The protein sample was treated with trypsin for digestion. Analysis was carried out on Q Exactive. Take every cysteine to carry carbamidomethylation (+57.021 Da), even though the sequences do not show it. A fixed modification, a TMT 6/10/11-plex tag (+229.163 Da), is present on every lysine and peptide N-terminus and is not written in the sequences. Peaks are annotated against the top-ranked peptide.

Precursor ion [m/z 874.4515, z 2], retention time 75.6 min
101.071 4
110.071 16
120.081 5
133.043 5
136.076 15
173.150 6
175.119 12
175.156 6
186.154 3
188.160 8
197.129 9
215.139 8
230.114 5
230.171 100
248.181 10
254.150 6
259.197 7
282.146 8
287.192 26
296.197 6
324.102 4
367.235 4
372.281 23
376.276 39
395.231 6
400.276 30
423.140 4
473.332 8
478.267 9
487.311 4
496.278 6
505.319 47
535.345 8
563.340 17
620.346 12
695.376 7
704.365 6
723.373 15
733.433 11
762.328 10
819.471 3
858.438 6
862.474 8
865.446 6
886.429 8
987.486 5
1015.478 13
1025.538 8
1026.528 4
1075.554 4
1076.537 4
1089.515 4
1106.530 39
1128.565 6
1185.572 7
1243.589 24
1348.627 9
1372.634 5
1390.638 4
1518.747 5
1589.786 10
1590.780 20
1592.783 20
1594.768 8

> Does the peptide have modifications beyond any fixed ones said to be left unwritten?
No reportable modification.

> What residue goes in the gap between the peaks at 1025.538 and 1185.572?
Peak-to-peak difference 160.034; matches cysteine (C) with carbamidomethylation, residue mass 160.031.

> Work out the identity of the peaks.
y1: 376.276
y2: 505.319
y3: 620.346
y4: 733.433
y5: 862.474
y6: 1025.538
y7: 1185.572
y8: 1348.627
b1: 287.192
b2: 400.276
b3: 563.340
b4: 723.373
b5: 886.429
b6: 1015.478
b7: 1128.565
b8: 1243.589
b9: 1372.634
y2-H2O: 487.311
a1: 259.197
a2: 372.281
a3: 535.345
a4: 695.376
a5: 858.438
a6: 987.486
precursor-H2O^2: 865.446
internal YC: 324.102
C(cam) immonium: 133.043
Y immonium: 136.076
cleaved tag: 230.171

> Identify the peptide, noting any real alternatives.
GLYCYELDEK
P(correct): 99%
Competing matches: none in contention

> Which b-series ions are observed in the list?
b1, b2, b3, b4, b5, b6, b7, b8 and b9.

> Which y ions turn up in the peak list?
y1, y2, y3, y4, y5, y6, y7 and y8.

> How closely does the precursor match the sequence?
The deviation from the calculated m/z of 874.4525 is -1.1 ppm.

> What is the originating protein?
Vitronectin (VTN, Q3ZBS7), residues 173 to 182.